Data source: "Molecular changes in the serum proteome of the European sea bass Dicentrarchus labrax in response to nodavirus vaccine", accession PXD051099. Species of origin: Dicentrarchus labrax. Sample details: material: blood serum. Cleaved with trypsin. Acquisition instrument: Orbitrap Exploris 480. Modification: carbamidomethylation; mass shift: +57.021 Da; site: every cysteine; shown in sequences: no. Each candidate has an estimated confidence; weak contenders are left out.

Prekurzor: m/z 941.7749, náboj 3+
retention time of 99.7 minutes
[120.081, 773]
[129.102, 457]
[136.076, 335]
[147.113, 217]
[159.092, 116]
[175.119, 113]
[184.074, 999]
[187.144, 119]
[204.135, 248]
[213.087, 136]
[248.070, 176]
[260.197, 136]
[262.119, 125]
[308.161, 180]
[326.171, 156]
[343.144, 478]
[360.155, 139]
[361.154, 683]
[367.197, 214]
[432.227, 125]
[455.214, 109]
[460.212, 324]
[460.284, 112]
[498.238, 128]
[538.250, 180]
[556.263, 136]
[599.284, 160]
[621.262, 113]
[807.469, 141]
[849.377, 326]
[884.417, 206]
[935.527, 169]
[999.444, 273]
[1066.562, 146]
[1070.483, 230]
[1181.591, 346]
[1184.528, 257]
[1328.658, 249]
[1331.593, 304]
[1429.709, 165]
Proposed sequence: CSIVPFDFNLDAIFNADGDLTMYGK
Probability correct: 0.99
PTMs: only the fixed ones; Formula: C127H187N29O40S2; Calculated mass: 2822.2932 Da; Matched intensity: 55%; Bonds covered: 12 of 24; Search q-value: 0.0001; Species: Dicentrarchus labrax
Fragment matches:
120.081  immonium F
361.154  b3
343.144  b3-H2O
129.102  y1-H2O
136.076  immonium Y
1331.593  y12
999.444  y9
1184.528  y11
204.135  y2
1070.483  y10
147.113  y1
367.197  y3
884.417  y8
248.070  b2
599.284  y5
360.155  internal PFD
498.238  y4
262.119  internal FN
621.262  internal PFDFN